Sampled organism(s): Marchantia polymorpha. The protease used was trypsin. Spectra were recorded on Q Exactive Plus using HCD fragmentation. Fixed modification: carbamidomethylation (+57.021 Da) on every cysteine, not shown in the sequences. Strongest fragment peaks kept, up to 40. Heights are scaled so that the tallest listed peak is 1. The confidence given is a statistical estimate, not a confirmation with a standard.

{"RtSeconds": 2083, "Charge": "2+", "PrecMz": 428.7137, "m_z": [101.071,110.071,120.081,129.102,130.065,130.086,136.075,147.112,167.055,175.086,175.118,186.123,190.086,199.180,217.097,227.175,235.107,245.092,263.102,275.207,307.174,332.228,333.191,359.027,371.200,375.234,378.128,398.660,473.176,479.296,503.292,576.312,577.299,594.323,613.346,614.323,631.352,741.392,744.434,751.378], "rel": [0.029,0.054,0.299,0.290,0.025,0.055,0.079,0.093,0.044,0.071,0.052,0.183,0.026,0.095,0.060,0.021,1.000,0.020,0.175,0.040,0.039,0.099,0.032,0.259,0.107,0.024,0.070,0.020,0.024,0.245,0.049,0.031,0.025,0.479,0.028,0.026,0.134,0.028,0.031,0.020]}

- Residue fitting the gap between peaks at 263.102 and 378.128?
  gap=115.026; residue=aspartate (D); residue mass=115.027

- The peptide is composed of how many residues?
  Residues: 7.

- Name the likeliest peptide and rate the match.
  DFDFGKK (prob. 99%)

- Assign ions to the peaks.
  235.107: a2; 594.323: y5; 120.081: Imm-F; 129.102: y1-H2O; 479.296: y4; 186.123: internal-GK; 263.102: b2; 371.200: y6 2+; 332.228: y3; 147.112: y1; 378.128: b3; 130.086: y1-NH3; 275.207: y2; 333.191: internal-FGK; 576.312: y5-H2O; 741.392: y6; 577.299: y5-NH3; 245.092: b2-H2O

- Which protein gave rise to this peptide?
  NAD-dependent epimerase/dehydratase domain-containing protein (AXG93_3822s1230, A0A176WJZ0), residues 344 to 350.

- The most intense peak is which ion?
  The peak at m/z 235.107 belongs to a2, i.e. the first 2 residues (DF), charge 1+, minus CO.

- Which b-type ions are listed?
  b2 and b3.

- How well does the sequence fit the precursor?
  Against the calculated m/z of 428.7136, the error is +0.2 ppm.